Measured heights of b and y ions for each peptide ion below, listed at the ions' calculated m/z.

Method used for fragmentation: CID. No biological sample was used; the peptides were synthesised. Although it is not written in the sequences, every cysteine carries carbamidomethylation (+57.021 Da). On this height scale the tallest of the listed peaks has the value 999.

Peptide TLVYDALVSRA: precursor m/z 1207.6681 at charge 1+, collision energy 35
616.378/999 "y6+"
1118.620/230 "b10+"
545.341/150 "y5+"
731.405/50 "y7+"
776.419/50 "b7+"
663.335/30 "b6+"
875.487/30 "b8+"
993.536/30 "y9+"
1106.620/20 "y10+"
894.468/10 "y8+"

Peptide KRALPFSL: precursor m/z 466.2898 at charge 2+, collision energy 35
400.742/999 "b7++"
713.446/629 "b6+"
357.227/340 "b6++"
219.134/310 "y2+"
366.202/70 "y3+"
800.478/70 "b7+"
566.377/60 "b5+"
356.240/50 "b3+"
235.166/30 "b4++"
285.203/30 "b2+"
469.325/30 "b4+"
803.477/30 "y7+"
283.692/20 "b5++"
402.242/20 "y7++"
576.339/20 "y5+"
647.376/10 "y6+"

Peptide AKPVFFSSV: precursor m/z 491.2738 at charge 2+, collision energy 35
782.408/999 "y7+"
200.139/350 "b2+"
586.287/290 "y5+"
690.397/230 "b6+"
543.329/200 "b5+"
396.261/180 "b4+"
439.219/170 "y4+"
292.150/110 "y3+"
864.461/110 "b8+"
777.429/100 "b7+"
205.118/80 "y2+"
432.734/30 "b8++"

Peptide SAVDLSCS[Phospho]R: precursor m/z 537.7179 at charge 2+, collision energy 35
494.202/999 "y8++"
589.180/859 "y4+"
458.683/789 "y7++"
817.291/749 "y6+"
486.256/539 "b5+"
502.148/330 "y3+"
702.264/300 "y5+"
373.172/270 "b4+"
409.149/210 "y6++"
916.359/200 "y7+"
573.288/160 "b6+"
258.145/140 "b3+"
175.119/100 "y1+"
733.319/70 "b7+"
159.076/30 "b2+"
295.094/30 "y4++"
351.636/30 "y5++"
900.317/30 "b8+"
342.117/20 "y2+"
987.397/20 "y8+"

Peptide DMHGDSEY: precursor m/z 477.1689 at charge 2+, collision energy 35
772.257/999 "b7+"
182.081/500 "y1+"
419.655/170 "y7++"
386.632/120 "b7++"
384.134/80 "b3+"
643.214/70 "b6+"
556.182/60 "b5+"
398.156/30 "y3+"
311.124/10 "y2+"
354.135/10 "y6++"
441.155/10 "b4+"
707.263/10 "y6+"

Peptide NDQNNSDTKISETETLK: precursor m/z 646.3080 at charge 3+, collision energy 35
807.409/999 "y7+"
790.394/500 "y14++"
854.423/400 "y15++"
591.335/330 "y5+"
920.494/310 "y8+"
720.377/290 "y6+"
565.757/210 "b10++"
632.835/200 "y11++"
509.215/140 "b9++"
586.222/140 "b5+"
609.273/130 "b11++"
490.287/120 "y4+"
733.373/120 "y13++"
788.840/110 "b14++"
472.179/100 "b4+"
673.795/100 "b12++"
1017.423/100 "b9+"
404.208/90 "y7++"
460.750/90 "y8++"
911.937/80 "y16++"
358.136/70 "b3+"
230.077/60 "b2+"
361.245/60 "y3+"
575.322/60 "y10++"
895.906/60 "b16++"
673.254/50 "b6+"
724.318/40 "b13++"
676.351/30 "y12++"
788.281/30 "b7+"
839.364/30 "b15++"
1130.507/30 "b10+"
260.197/20 "y2+"
524.798/20 "y9++"
889.328/10 "b8+"
1048.589/10 "y9+"

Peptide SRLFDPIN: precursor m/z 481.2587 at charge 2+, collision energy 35
829.457/999 "b7+"
415.232/240 "b7++"
619.320/210 "b5+"
343.198/190 "y3+"
458.225/100 "y4+"
504.293/90 "b4+"
358.690/60 "b6++"
716.373/60 "b6+"
718.377/10 "y6+"

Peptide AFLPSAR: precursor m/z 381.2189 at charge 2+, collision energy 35
430.241/999 "y4+"
332.197/549 "b3+"
543.325/450 "y5+"
219.113/360 "b2+"
272.166/210 "y5++"
333.188/110 "y3+"
215.624/20 "y4++"